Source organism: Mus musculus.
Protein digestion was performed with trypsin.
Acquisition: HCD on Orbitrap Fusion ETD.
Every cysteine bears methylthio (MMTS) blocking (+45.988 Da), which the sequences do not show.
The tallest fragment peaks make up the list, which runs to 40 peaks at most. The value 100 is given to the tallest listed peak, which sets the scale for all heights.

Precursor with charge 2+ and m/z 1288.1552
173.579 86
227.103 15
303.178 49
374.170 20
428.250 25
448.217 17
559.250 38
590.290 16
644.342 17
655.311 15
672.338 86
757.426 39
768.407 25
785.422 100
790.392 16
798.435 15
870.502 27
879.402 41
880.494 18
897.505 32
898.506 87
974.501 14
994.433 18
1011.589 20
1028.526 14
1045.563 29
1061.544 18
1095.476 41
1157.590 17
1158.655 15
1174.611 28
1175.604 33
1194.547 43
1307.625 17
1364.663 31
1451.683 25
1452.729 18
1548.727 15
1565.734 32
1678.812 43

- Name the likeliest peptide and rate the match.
  LTNVLEQVLNSGLVTDGTMATDQR, probability 99%

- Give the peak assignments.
  303.178 y2, 590.290 y5, 879.402 y8, 994.433 y9, 1095.476 y10, 1194.547 y11, 1307.625 y12, 1364.663 y13, 1451.683 y14, 1565.734 y15, 1678.812 y16, 428.250 b4, 798.435 b7, 897.505 b8

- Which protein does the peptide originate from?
  D-2-hydroxyglutarate dehydrogenase, mitochondrial (D2hgdh, Q8CIM3), residues 368 to 391.